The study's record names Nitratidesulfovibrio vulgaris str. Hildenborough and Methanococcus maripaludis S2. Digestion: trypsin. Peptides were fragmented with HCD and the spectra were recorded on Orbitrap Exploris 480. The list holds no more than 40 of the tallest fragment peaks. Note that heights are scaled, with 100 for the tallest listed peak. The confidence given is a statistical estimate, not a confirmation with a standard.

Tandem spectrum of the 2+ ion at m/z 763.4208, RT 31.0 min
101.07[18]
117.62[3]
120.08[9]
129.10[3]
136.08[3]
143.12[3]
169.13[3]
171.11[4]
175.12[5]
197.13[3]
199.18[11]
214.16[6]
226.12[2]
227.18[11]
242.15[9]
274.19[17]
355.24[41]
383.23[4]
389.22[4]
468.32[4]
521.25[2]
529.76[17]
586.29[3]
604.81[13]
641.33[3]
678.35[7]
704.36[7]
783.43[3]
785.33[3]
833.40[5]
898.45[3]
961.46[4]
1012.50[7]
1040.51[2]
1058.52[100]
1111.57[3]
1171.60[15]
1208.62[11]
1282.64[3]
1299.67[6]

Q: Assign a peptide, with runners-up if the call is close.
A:
#1 LLQLPQESLDDVR 0.99

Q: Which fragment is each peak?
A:
101.07,immonium Q
175.12,y1
199.18,a2
214.16,LQ-CO internal
226.12,PQ internal
227.18,b2
242.15,LQ internal
274.19,y2
355.24,b3
389.22,y3
468.32,b4
521.25,y9-NH3(2+)
529.76,y9(2+)
641.33,y11-H2O(2+)
704.36,y6
833.40,y7
961.46,y8
1040.51,y9-H2O
1058.52,y9
1171.60,y10
1282.64,y11-NH3
1299.67,y11

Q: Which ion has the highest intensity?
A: Identity of m/z 1058.52: y9 - the last 9 residues (PQESLDDVR), charge 1+.

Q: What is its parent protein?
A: ParB family protein (DVU_3360, Q725R4, Nitratidesulfovibrio vulgaris), residues 167 to 179.

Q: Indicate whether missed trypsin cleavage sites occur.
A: No missed sites.

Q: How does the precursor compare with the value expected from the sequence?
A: From the calculated m/z, 763.4147, an error of +8.0 ppm follows.